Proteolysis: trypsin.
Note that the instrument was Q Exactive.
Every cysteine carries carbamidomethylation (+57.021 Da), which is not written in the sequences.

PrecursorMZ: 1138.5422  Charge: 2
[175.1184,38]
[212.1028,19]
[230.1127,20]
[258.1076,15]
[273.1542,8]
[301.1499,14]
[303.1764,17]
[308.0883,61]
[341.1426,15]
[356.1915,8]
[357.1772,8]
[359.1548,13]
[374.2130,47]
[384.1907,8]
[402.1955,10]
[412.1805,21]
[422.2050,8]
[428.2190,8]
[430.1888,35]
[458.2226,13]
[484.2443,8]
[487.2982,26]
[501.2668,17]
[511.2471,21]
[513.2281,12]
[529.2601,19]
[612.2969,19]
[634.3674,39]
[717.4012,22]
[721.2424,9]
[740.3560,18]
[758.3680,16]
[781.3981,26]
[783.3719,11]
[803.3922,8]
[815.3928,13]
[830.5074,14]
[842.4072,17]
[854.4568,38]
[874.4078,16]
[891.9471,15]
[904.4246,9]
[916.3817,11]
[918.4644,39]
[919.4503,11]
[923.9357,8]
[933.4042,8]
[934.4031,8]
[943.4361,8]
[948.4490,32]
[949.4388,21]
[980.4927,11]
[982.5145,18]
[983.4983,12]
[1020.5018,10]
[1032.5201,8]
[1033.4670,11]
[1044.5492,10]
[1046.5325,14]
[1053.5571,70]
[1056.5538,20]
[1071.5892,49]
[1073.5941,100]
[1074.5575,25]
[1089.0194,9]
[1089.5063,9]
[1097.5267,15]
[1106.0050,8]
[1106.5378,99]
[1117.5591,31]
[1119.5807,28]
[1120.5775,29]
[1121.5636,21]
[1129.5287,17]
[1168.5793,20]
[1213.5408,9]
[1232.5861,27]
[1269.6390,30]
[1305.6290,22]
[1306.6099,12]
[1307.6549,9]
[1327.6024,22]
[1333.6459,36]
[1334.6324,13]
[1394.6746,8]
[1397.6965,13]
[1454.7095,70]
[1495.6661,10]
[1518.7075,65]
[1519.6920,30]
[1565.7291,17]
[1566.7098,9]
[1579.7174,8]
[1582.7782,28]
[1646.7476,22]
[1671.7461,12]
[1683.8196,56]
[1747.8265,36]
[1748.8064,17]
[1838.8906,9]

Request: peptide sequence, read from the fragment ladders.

The precursor sits at m/z 1138.5422 with charge 2+, so the neutral mass is 2275.070 Da.

y series, read from the C-terminus, starting from water plus a proton (19.018):
y1 175.1184: +156.1006 = R
y2 303.1764: +128.0580 = Q
y3 374.2130: +71.0366 = A
y4 487.2982: +113.0852 = L/I
y5 634.3674: +147.0692 = F
y6 781.3981: +147.0307 = M(+15.99)
y7 918.4644: +137.0663 = H
y8 1046.5325: +128.0681 = Q
y9 1117.5591: +71.0266 = A
y10 1232.5861: +115.0270 = D
y11 1333.6459: +101.0598 = T
y13 1518.7075: +185.0616 = a gap (could be A + N, or G + Q, in either order)
y14 1646.7476: +128.0401 = Q
Last y ion to MH+: 629.33 = a gap (residues unknown)

Series: b; read from: N-terminus; start: a proton (1.007):
b 230.1127: +229.1054 = a gap (could be Q + T, in either order)
b 301.1499: +71.0372 = A
b 430.1888: +129.0389 = E
b 529.2601: +99.0713 = V
b 758.3680: +229.1079 = a gap (could be Q + T, in either order)
b 815.3928: +57.0248 = G
b 943.4361: +128.0433 = Q
b 1495.6661: +552.2300 = a gap (residues unknown)

Across the two ladders, b 529.2601 to the complement of y 1646.7476: 101.08 = T

Reading, N- to C-terminus: [gap 229.1054]AEVTQGQTDAQHM[Oxidation]FLAQR (unresolved stretches are given as masses). Read L as L or I.

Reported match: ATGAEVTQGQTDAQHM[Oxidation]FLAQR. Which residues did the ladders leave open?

229.1054: ATG, 229.106 by calculation
The whole peptide comes to 2275.065 Da, against 2275.070 measured.

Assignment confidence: secure
Identified fragments:
175.1184	y1+
212.1028	b3-H2O+
230.1127	b3+
258.1076	int. GAE
273.1542	a4+
301.1499	b4+
303.1764	y2+
357.1772	int. GAEV
359.1548	int. TGAE
374.2130	y3+
402.1955	a5+
412.1805	b5-H2O+
430.1888	b5+
458.2226	int. EVTQ
487.2982	y4+
501.2668	a6+
511.2471	b6-H2O+
529.2601	b6+
612.2969	b7-H2O+
634.3674	y5+
717.4012	y6-CH4SO+
740.3560	b8-H2O+
758.3680	b8+
781.3981	y6+
815.3928	b9+
842.4072	y15-CH4SO++
854.4568	y7-CH4SO+
874.4078	y15++
891.9471	y16-CH4SO++
918.4644	y7+
923.9357	y16++
943.4361	b10+
982.5145	y8-CH4SO+
1046.5325	y8+
1053.5571	y9-CH4SO+
1106.5378	precursor-CH4SO++
1117.5591	y9+
1129.5287	precursor-H2O++
1168.5793	y10-CH4SO+
1213.5408	b13-NH3+
1232.5861	y10+
1333.6459	y11+
1397.6965	y12-CH4SO+
1454.7095	y13-CH4SO+
1495.6661	b15+
1518.7075	y13+
1646.7476	y14+
1683.8196	y15-CH4SO+
1747.8265	y15+